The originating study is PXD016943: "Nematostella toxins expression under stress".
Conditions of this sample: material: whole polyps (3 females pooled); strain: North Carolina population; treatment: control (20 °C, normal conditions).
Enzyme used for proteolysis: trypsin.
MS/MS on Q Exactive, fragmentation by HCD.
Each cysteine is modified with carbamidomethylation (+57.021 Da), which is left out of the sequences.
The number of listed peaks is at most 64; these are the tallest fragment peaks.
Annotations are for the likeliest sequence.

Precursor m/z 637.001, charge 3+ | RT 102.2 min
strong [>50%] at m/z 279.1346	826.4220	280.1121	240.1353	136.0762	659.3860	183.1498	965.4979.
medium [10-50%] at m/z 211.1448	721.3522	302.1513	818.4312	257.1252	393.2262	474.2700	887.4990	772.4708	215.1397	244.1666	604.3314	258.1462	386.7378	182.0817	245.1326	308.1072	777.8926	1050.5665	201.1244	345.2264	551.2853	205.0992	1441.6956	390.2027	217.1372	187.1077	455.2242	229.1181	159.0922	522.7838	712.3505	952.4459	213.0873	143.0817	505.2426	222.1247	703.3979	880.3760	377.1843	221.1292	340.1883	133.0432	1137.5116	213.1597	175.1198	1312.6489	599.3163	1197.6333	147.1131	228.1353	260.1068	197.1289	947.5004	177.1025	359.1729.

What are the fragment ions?
175.1198  y1
345.2264  y3
474.2700  y4
659.3860  y6
772.4708  y7
386.7378  y7++
887.4990  y8
1050.5665  y9
1197.6333  y10
599.3163  y10++
1312.6489  y11
1441.6956  y12
721.3522  y12++
777.8926  y13++
826.4220  y14++
551.2853  y14+++
258.1462  b2
712.3505  b6
1137.5116  b9
240.1353  b2-H2O
340.1883  int(EPI)
136.0762  immonium Y

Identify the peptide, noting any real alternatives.
KEPIEDFYDIGKELGR (99%)
Probable second peptide in the scan: CFFDVTIGGEK [z=2] - y1 147.1131, b2 308.1072, y4 390.2027, y6 604.3314, y7 703.3979, y8 818.4312, y9 965.4979